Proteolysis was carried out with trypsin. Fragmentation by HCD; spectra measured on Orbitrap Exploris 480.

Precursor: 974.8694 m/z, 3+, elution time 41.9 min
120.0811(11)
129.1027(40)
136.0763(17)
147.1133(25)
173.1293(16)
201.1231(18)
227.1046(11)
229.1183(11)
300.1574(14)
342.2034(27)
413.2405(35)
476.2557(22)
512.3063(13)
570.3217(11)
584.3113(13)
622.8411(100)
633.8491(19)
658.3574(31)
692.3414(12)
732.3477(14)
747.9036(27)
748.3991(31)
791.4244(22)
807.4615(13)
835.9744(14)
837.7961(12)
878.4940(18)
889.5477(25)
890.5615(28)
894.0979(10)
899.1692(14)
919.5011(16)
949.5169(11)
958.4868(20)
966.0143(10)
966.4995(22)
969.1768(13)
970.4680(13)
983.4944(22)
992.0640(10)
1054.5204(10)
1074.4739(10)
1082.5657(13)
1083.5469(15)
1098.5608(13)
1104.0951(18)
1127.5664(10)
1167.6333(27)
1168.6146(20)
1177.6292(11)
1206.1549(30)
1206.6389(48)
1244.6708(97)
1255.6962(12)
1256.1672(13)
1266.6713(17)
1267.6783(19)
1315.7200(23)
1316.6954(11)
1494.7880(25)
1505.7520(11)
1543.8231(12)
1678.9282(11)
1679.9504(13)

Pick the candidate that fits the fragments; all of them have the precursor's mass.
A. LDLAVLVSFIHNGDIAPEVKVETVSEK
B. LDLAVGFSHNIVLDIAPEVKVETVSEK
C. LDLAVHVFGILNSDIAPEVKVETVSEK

LDLAVGFSHNIVLDIAPEVKVETVSEK, listed as B.

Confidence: very high
Peak annotations:
147.1133  y1
692.3414  y6
791.4244  y7
919.5011  y8
1244.6708  y11
622.8411  y11^2
1315.7200  y12
658.3574  y12^2
1543.8231  y14
878.4940  y16^2
992.0640  y18^2
1104.0951  y20^2
1177.6292  y21^2
1206.1549  y22^2
1255.6962  y23^2
229.1183  b2
342.2034  b3
413.2405  b4
512.3063  b5
1054.5204  b10
1167.6333  b11
584.3113  b11^2
1266.6713  b12
633.8491  b12^2
1494.7880  b14
747.9036  b14^2
1678.9282  b16
129.1027  y1-18
1168.6146  y21-18^2
201.1231  a2
969.1768  parent-17^3
227.1046  int. PE
300.1574  int. DLA
120.0811  imm F
748.3991  b14^2 iso1
1267.6783  b12 iso1